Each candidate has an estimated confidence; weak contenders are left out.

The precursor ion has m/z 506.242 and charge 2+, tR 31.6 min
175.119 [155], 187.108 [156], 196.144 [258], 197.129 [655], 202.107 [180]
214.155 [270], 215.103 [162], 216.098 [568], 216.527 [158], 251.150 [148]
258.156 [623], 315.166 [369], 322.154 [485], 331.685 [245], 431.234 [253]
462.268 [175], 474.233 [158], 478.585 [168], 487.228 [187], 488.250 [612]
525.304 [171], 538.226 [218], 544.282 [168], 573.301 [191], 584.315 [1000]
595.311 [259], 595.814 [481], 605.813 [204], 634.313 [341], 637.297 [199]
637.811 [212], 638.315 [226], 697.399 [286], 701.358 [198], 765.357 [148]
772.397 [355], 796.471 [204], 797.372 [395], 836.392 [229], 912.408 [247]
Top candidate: VDYGDISSR (90%)
Mods: none | Calculated monoisotopic mass: 1010.4669 Da | Bonds covered: 5 of 8 | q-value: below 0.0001 | Precursor neutral mass: 1010.469 Da
Peak labels: y7 at 797.37; y6 at 634.31; y8 at 912.41; y4 at 462.27; b2 at 215.10; a2 at 187.11; y1 at 175.12
Further peaks fit a co-eluting peptide: QISTLHAQVTDM[Oxidation]R, charge 3, m/z 505.93; its peaks: y2 at 322.15; y4 at 538.23; y5 at 637.30; y6 at 765.36; y7 at 836.39

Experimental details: The analysed material came from Bos taurus. Conditions of this sample: material: testes parenchyma. Peptides were produced with trypsin as the protease. Tandem mass spectra were obtained on Q Exactive by means of HCD fragmentation.